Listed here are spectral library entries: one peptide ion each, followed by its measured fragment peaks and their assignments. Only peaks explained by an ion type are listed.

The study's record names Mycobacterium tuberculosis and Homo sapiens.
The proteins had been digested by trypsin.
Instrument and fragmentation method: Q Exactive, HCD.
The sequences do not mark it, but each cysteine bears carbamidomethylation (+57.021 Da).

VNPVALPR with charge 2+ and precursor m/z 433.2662
175.12 20 [y1], 197.09 18 [b2-NH3], 214.12 24 [b2], 255.14 33 [y2-NH3], 268.16 20 [int PVA], 272.17 33 [y2], 326.71 28 [y6²⁺], 385.25 11 [y3], 456.29 100 [y4], 555.36 47 [y5]
652.41 97 [y6]
Est. probability: 0.99

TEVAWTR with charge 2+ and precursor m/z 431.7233
102.05 78 [E immonium], 158.09 56 [y1-NH3], 159.09 26 [W immonium], 175.12 74 [y1], 203.10 90 [a2], 231.10 100 [b2], 258.14 56 [y4-H2O²⁺], 445.21 26 [y3-NH3], 533.28 43 [y4], 632.35 65 [y5]
Est. probability: 0.90

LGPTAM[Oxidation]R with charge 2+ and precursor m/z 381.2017
112.09 15 [R-NH3 immonium], 143.12 20 [a2], 158.09 19 [y1-NH3], 171.11 35 [b2], 175.12 100 [y1], 264.15 41 [y5-CH4SO²⁺], 296.15 42 [y5²⁺], 329.19 35 [y3-CH4SO], 393.19 39 [y3], 430.24 79 [y4-CH4SO]
494.24 66 [y4], 527.29 54 [y5-CH4SO], 584.31 82 [y6-CH4SO], 591.29 13 [y5], 648.31 27 [y6]
Est. probability: 0.99

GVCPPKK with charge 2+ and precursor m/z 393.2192
129.10 100 [a2], 130.09 14 [y1-NH3], 133.04 38 [C(cam) immonium], 147.11 20 [y1], 157.10 8 [b2], 372.26 16 [y3], 469.31 35 [y4], 629.34 12 [y5]
Est. probability: 0.95